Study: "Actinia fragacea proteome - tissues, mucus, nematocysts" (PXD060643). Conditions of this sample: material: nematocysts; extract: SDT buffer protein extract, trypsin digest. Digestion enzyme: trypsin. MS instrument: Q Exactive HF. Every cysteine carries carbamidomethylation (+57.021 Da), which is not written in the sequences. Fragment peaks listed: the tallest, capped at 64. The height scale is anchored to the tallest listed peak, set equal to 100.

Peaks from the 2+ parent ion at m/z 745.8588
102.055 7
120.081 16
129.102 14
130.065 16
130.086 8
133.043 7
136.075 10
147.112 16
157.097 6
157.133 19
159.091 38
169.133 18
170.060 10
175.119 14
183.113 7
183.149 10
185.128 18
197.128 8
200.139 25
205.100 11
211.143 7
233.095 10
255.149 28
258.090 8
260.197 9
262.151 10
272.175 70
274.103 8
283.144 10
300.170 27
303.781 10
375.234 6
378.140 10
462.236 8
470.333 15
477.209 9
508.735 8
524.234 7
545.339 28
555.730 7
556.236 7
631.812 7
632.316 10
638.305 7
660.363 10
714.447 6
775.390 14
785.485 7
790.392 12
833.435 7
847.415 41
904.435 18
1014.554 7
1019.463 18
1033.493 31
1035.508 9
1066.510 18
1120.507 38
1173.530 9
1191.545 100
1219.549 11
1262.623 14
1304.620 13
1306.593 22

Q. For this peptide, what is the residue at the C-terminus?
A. Arginine, R.

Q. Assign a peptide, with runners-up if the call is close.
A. {"WLATDEDDGLISR": "99%"}

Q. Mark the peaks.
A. [(1191.545, "y11"), (272.175, "a2"), (159.091, "imm. W"), (1120.507, "y10"), (545.339, "y5"), (300.170, "b2"), (157.133, "int LA-CO"), (1019.463, "y9"), (185.128, "int LA"), (904.435, "y8"), (775.390, "y7"), (175.119, "y1"), (1304.620, "y12"), (660.363, "y6"), (262.151, "y2"), (1173.530, "y11-H2O"), (102.055, "imm. E"), (375.234, "y3")]

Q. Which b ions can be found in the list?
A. b2.